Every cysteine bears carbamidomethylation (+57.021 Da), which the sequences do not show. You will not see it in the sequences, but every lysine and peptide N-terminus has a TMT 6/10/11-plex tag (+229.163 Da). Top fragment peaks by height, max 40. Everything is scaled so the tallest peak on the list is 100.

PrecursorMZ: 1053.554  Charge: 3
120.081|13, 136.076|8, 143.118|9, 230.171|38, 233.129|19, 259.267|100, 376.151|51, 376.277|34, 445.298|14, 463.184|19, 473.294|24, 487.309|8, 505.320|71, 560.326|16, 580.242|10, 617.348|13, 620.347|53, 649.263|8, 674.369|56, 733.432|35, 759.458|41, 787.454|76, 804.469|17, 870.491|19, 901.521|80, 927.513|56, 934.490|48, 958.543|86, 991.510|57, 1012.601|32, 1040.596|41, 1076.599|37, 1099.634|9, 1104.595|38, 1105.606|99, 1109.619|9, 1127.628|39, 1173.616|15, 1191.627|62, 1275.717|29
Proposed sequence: SGVSGGIM[Oxidation]GISPYDFGIGIFGPALDEK, probability 0.99
Mods: oxidation on M8; Matched intensity: 87%; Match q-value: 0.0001; Source protein: Glutaminase 2 (glsA2, O07637); Residues: 261-287; Species: Bacillus subtilis; Neutral mass: 3157.640 Da; Order taken from the database: S1-V3, P12-I17, G18-I19
Assigned peaks: y1 = 376.277, y2 = 505.320, y3 = 620.347, y4 = 733.432, y5 = 804.469, y6 = 901.521, y7 = 958.543, y8 = 1105.606, y10 = 1275.717, b3 = 473.294, b4 = 560.326, b5 = 617.348, b6 = 674.369, b7 = 787.454, b8 = 934.490, b9 = 991.510, b10 = 1104.595, b11 = 1191.627, y2-H2O = 487.309, b8-CH4SO = 870.491, b9-CH4SO = 927.513, b10-CH4SO = 1040.596, b11-CH4SO = 1127.628, b11-H2O = 1173.616, a3 = 445.298, a7 = 759.458, a10 = 1076.599, internal PYD = 376.151, internal SPYD = 463.184, internal PYDFG = 580.242, Imm-F = 120.081, Imm-Y = 136.076, cleaved tag = 230.171

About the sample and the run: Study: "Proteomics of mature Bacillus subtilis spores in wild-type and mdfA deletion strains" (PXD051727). Species of origin: Bacillus subtilis PY79. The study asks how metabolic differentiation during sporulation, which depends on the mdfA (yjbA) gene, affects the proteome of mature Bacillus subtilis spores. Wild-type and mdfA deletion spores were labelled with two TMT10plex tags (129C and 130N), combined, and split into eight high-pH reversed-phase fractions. The sample: strain: PY79; material: mature spores; extract: high pH reversed-phase peptide fraction; fraction: 6. Digestion: trypsin. Data were collected on Orbitrap Fusion.